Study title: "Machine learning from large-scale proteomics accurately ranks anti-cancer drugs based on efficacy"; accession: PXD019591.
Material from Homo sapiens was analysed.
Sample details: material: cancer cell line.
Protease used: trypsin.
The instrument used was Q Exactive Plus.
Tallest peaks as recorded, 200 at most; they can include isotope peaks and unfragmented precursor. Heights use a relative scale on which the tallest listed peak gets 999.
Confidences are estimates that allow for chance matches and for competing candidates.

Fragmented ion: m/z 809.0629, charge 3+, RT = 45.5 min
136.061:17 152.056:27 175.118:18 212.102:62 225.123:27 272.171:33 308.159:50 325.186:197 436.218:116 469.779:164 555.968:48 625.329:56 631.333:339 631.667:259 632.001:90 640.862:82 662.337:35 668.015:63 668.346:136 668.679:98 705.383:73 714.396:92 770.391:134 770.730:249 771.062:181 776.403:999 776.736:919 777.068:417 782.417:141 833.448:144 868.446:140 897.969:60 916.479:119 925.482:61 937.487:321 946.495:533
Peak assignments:
y1 175.118
b2 225.123
y2 272.171
b3-H3PO4 308.159
b4-H3PO4 436.218
y9 2+ 469.779
y12 2+ 640.862
y13-H2O 2+ 705.383
y13 2+ 714.396
prec-H3PO4 3+ 776.403
prec-H3PO4 3+ isotope 776.736
prec-H3PO4 3+ 2nd isotope 777.068
y15 2+ 833.448
y16 2+ 897.969
y17-H2O 2+ 937.487
y17 2+ 946.495
Matches:
1. (-17.03)-QLT(+79.97)QPETHFGREPAAAISRPR: 99%
PTMs: cyclisation to pyroglutamate on the N-terminus and phosphorylation on T3; Elemental formula: C102H162N33O34P; Explained intensity: 62%; Bonds covered: 9 of 20; From protein: Drebrin-like protein (DBNL, Q9UJU6); Location: 289-309; Residues whose order the peaks leave open: Q1-L2, T3-Q4, T7-H8, G10-E12, P13-R19